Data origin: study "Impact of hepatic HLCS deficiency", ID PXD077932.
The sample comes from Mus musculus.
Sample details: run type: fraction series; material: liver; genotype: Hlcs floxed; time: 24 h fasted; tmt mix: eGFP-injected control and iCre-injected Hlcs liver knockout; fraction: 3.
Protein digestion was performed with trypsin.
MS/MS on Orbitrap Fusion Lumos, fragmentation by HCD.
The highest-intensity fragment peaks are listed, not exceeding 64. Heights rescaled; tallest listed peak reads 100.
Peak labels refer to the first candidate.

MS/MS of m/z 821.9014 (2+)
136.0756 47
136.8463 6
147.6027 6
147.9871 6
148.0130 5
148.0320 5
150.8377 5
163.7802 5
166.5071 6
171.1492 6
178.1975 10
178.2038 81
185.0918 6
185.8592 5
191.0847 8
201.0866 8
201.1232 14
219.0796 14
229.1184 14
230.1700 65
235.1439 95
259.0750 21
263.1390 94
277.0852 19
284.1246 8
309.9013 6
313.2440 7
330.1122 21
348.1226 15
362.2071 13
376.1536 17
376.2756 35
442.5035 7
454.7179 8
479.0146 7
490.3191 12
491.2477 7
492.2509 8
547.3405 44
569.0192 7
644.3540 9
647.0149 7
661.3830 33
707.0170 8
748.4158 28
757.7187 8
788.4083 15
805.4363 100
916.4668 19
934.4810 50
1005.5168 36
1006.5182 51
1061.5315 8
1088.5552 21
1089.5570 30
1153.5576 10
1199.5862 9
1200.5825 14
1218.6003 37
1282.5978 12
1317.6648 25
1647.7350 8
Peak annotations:
ion	m/z
y(1) +K[TMT6plex]	376.2756
y(2) +N	490.3191
y(3) +G	547.3405
y(4) +N	661.3830
y(5) +S	748.4158
y(6) +G	805.4363
y(7) +E	934.4810
y(8) +A	1005.5168
b(2) +YV	263.1390
b(3) +V	362.2071
b(4) +E	491.2477
y(4)-17	644.3540
y(6)-17	788.4083
y(7)-18	916.4668
y(9)-64	1088.5552
a(2)	235.1439
internal M[Oxidation]A-28	191.0847
internal AE	201.0866
internal VE-28	201.1232
internal M[Oxidation]A	219.0796
internal VE	229.1184
internal EM[Oxidation]-18	259.0750
internal EM[Oxidation]	277.0852
internal EM[Oxidation]A-18	330.1122
internal EM[Oxidation]A	348.1226
internal VEM[Oxidation]	376.1536
imm Y	136.0756
whole tag	230.1700
Best hit: YVVEM[Oxidation]AEGSNGNK[TMT6plex], probability 99%
PTMs: oxidation on M5 and a TMT 6/10/11-plex tag on K13 | Formula: C66[13C]4H112N17[15N]O25S | Calculated monoisotopic mass: 1641.7871 Da | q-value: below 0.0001 | From protein: Fibronectin type-III domain-containing protein 3A (Fndc3a, Q8BX90) | Residues: 599-611